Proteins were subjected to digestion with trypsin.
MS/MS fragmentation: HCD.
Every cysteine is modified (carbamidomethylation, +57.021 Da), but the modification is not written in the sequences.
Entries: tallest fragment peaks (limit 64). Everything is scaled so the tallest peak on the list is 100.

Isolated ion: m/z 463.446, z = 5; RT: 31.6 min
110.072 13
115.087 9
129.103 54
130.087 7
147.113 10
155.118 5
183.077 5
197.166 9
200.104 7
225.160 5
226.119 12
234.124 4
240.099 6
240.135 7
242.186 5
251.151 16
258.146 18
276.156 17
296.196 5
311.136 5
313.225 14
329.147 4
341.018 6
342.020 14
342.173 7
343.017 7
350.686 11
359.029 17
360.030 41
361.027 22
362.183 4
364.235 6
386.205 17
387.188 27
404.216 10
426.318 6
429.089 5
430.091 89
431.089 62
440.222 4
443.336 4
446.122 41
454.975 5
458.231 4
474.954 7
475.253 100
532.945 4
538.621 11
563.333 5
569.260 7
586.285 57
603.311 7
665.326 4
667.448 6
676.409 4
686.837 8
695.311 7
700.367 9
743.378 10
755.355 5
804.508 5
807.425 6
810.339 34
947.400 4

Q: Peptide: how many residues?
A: 20 amino acid residues.

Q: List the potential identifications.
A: KLALQLHPDRNPDDPQAQEK [99%]

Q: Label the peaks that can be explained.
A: immonium H (110.072), y1-H2O+ (129.103), y1-NH3+ (130.087), y1+ (147.113), b2-NH3+ (225.160), b2+ (242.186), y2-H2O+ (258.146), y2+ (276.156), b3-NH3+ (296.196), internal AQE-H2O (311.136), b3+ (313.225), internal AQE (329.147), y6-NH3++ (342.173), y6++ (350.686), y3-H2O+ (386.205), y3-NH3+ (387.188), y3+ (404.216), y4-NH3+ (458.231), y4+ (475.253), b14+++ (538.621), y5-NH3+ (586.285), y5+ (603.311), b6+ (667.448), internal PDRNPD (695.311), y6+ (700.367), y13++ (755.355), b7+ (804.508), b14++ (807.425)

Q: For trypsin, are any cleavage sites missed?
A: Number missed: 2, directly after K1 and R10.